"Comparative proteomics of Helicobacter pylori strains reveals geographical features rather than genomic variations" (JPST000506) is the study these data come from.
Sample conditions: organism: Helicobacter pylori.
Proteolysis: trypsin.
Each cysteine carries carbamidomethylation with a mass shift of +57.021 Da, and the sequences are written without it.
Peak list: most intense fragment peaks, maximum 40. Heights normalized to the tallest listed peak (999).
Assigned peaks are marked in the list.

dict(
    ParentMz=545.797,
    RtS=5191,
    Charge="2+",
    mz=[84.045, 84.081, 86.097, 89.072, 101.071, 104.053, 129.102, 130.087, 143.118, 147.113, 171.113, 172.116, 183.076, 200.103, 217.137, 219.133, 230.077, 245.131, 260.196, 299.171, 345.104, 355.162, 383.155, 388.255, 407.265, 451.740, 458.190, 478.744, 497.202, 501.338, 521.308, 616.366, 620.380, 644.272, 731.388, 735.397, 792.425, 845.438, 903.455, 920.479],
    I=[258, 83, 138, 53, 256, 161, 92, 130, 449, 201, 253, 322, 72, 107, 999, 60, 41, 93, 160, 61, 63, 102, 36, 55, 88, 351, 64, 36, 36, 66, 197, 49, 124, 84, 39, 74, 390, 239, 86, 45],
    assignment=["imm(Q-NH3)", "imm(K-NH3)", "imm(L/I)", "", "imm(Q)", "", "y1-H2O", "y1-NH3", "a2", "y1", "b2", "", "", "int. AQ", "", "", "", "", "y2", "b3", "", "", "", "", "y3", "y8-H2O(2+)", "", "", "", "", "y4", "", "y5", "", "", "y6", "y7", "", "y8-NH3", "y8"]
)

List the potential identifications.
VAQGDVNFLK [99%]

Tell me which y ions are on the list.
y1, y2, y3, y4, y5, y6, y7 and y8.

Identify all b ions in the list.
b2 and b3.

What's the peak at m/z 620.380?
That's y5 at m/z 620.380, in other words the last 5 residues (VNFLK), charge 1+.